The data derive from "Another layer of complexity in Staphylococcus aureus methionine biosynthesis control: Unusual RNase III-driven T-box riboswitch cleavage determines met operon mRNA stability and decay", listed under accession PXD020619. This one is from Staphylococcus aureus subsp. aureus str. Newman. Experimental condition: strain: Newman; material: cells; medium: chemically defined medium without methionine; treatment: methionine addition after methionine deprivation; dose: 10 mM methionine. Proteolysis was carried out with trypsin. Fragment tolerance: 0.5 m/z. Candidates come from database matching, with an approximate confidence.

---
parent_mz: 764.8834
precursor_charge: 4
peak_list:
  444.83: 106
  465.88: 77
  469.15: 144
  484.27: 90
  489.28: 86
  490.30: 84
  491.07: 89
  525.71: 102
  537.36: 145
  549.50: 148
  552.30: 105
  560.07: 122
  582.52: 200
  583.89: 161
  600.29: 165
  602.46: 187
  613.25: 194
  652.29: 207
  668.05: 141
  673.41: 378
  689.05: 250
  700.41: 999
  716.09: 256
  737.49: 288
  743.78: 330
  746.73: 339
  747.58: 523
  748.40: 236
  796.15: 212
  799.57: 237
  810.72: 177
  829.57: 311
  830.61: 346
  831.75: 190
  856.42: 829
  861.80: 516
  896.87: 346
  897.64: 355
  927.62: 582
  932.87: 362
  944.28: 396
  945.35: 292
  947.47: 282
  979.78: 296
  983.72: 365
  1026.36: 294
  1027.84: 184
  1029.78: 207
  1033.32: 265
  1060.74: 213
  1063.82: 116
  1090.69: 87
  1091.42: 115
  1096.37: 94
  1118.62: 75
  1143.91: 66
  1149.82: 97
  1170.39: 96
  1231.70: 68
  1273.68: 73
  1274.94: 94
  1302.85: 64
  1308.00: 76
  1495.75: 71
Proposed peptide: STFNNTIVTITDEFGNALSWSSAGALGFK[Label:13C(6)15N(2)]
ID confidence: moderate
Competing matches: -
Neutral mass: 3055.504 Da
Labelled peaks: 560.07 [y11^2]; 600.29 [y6]; 737.49 [y15^2]; 810.72 [y16^2]; 932.87 [y18^2]; 983.72 [y19^2]; 1090.69 [y21^2]; 1091.42 [b10]; 1118.62 [y11]; 1231.70 [y12]; 1302.85 [y13]